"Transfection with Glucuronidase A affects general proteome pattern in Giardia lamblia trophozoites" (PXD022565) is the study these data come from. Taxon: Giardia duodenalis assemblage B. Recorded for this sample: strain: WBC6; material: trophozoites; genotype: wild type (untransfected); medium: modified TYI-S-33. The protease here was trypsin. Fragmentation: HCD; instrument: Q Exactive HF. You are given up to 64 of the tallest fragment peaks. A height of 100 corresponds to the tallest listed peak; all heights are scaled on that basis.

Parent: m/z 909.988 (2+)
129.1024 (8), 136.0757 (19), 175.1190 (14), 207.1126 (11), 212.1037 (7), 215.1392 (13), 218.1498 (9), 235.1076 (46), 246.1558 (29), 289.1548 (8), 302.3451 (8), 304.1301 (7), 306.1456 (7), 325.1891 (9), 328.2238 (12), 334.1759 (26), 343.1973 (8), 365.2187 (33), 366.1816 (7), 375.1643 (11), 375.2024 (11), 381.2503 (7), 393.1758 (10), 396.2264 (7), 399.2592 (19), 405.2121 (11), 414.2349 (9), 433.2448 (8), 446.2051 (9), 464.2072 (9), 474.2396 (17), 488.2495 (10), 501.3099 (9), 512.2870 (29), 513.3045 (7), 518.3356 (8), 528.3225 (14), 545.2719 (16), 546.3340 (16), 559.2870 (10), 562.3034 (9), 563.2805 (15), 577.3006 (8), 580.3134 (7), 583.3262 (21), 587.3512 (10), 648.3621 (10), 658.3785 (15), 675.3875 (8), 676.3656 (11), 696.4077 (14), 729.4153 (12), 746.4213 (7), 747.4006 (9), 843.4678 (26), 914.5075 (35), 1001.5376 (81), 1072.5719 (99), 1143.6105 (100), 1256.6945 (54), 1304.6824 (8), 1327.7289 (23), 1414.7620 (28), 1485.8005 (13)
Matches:
- YAVASALAASANAALVEAR - 0.99
Mods: none
Molecular formula: C79H131N23O26
Theoretical neutral mass: 1817.9636 Da
Matched intensity: 60%
Cleavages seen: 14 of 18
Measured neutral mass: 1817.961 Da
Interpreted peaks: y1 175.12, y2 246.16, y3 375.20, y5 587.35, y8 843.47, y9 914.51, y10 1001.54, y11 1072.57, y12 1143.61, y13 1256.69, y14 1327.73, y15 1414.76, y16 1485.80, b2 235.11, b3 334.18, b4 405.21, b6 563.28, b7 676.37, b8 747.40, b6-H2O 545.27, a2 207.11, internal-ASAL 343.20, immonium Y 136.08